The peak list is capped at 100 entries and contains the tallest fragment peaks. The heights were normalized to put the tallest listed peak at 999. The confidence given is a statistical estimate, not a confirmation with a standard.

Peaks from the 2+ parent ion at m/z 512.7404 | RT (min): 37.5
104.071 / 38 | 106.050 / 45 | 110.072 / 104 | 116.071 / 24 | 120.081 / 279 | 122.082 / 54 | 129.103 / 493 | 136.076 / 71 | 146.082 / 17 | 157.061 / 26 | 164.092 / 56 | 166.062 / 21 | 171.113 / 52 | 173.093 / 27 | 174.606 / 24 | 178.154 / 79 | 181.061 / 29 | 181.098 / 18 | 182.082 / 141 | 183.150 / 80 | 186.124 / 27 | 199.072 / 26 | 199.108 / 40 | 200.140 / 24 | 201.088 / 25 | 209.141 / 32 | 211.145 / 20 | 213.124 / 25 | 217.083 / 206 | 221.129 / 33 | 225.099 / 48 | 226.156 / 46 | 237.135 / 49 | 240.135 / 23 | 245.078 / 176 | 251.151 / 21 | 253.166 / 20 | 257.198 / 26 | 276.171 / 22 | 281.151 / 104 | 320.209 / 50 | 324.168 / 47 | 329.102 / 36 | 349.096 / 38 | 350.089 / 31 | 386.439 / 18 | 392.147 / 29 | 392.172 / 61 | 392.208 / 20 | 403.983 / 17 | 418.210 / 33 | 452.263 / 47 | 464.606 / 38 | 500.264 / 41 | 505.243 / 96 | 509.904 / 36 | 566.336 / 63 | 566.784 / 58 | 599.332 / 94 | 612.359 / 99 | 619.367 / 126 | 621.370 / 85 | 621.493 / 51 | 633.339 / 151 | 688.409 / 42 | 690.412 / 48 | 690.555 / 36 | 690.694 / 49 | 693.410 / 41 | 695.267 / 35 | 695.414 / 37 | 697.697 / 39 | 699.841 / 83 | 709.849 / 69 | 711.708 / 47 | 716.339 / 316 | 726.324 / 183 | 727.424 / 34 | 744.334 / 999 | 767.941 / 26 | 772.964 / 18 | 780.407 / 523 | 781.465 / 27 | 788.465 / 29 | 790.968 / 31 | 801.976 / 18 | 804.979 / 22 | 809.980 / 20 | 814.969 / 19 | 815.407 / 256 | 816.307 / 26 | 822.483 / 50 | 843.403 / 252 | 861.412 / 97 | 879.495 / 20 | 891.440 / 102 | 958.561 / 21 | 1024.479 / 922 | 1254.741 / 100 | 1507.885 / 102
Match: DEFKSHVY, secure, 99%
Explained intensity: 58%; Cleavages seen: 6 of 7; Species: Homo sapiens; Precursor neutral mass: 1023.466 Da; Stretches of unproven order: D1-E2
Fragment matches: Imm-H = 110.07, Imm-F = 120.08, Imm-Y = 136.08, y1 = 182.08, a2 = 217.08, b2 = 245.08, y2 = 281.15, internal SHV = 324.17, b3 = 392.15, y3 = 418.21, internal KSHV = 452.26, internal FKSH = 500.26, y4 = 505.24, y5 = 633.34, a6 = 716.34, b6-H2O = 726.32, b6 = 744.33, y6 = 780.41, a7 = 815.41, b7 = 843.40, y7-H2O = 891.44, p = 1024.48

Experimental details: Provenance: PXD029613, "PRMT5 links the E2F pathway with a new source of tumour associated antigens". The sample was sourced from Homo sapiens. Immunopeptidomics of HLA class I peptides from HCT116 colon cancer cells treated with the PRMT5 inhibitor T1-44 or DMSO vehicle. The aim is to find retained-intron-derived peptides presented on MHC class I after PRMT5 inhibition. Recorded for this sample: strain: HCT116; material: colon cancer cells. No digest: the peptides were measured without adding a protease. Tandem mass spectra were obtained on Orbitrap Fusion Lumos.